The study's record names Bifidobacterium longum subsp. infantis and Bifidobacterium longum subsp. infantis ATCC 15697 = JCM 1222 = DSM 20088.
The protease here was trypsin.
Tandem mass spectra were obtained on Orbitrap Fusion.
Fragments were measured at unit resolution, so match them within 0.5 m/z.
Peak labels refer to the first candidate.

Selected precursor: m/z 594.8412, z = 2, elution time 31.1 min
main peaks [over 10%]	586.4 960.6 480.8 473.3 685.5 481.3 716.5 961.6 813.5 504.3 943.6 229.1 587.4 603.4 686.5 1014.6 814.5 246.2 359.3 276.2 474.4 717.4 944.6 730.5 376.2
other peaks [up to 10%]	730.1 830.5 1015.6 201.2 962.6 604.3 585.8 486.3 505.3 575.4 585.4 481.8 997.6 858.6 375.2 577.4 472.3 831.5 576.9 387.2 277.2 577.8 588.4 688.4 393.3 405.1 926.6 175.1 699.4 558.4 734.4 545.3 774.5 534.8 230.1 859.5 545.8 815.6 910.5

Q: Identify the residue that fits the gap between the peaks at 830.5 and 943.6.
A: The step is 113.1; leucine or isoleucine (L/I) has residue mass 113.1 and matches it.

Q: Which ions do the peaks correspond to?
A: 175.1 = y1, 246.2 = y2, 359.3 = y3, 473.3 = y4, 586.4 = y5, 685.5 = y6, 813.5 = y7, 960.6 = y8, 480.8 = y8 2+, 545.3 = y9 2+, 229.1 = b2, 376.2 = b3, 504.3 = b4, 603.4 = b5, 716.5 = b6, 830.5 = b7, 943.6 = b8, 1014.6 = b9, 486.3 = b4-H2O, 585.4 = b5-H2O, 699.4 = b6-NH3, 926.6 = b8-NH3, 997.6 = b9-NH3, 201.2 = a2, 575.4 = a5, 585.8 = precursor-H2O 2+, 474.4 = y4 isotope, 505.3 = b4 isotope, 587.4 = y5 isotope, 604.3 = b5 isotope, 686.5 = y6 isotope, 717.4 = b6 isotope, 814.5 = y7 isotope, 831.5 = b7 isotope, 944.6 = b8 isotope, 961.6 = y8 isotope, 1015.6 = b9 isotope

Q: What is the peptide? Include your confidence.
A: VEFQVINIAR
Estimated probability: 99%

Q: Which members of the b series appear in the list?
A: b2, b3, b4, b5, b6, b7, b8 and b9.

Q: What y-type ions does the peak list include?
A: y1, y2, y3, y4, y5, y6, y7, y8 and y9.

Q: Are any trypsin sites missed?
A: None.

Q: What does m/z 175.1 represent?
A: The ion at m/z 175.1 is y1, corresponding to the last residue (R), charge 1+.